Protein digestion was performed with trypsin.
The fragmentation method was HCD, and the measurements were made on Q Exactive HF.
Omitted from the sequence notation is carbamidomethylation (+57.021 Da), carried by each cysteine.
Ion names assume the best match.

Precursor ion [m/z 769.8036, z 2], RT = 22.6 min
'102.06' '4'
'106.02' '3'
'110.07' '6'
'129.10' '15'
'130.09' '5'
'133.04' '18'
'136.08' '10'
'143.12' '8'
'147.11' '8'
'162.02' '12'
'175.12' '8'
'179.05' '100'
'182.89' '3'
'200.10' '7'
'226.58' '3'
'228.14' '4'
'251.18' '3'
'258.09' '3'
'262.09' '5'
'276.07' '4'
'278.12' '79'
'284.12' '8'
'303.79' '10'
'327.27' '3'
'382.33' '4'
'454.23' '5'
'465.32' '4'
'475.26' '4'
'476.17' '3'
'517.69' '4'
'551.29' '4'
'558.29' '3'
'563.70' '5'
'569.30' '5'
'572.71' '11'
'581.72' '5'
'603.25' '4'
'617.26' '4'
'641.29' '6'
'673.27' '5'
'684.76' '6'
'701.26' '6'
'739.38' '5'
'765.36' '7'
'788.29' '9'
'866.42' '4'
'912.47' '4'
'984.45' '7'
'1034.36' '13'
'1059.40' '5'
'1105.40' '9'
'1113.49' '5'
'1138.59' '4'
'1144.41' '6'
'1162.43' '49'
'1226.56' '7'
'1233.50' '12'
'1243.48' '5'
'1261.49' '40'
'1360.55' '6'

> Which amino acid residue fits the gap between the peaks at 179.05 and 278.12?
Observed 99.07, residue mass 99.07, matched to valine (V).

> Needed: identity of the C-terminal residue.
That is cysteine (C).

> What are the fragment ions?
179.05 y1, 278.12 y2, 1162.43 b11, 1261.49 b12, 133.04 imm(C(cam)), 1034.36 b9, 1233.50 a12, 572.71 b11-H2O^2, 1105.40 b10, 788.29 b7, 701.26 b6, 1144.41 b11-H2O, 110.07 imm(H), 1360.55 b13, 673.27 a6, 1243.48 b12-H2O, 581.72 b11^2, 228.14 internal AGV, 517.69 b9^2

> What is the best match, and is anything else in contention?
TTSCNHSMDAGVVC (0.99)

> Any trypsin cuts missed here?
It has none.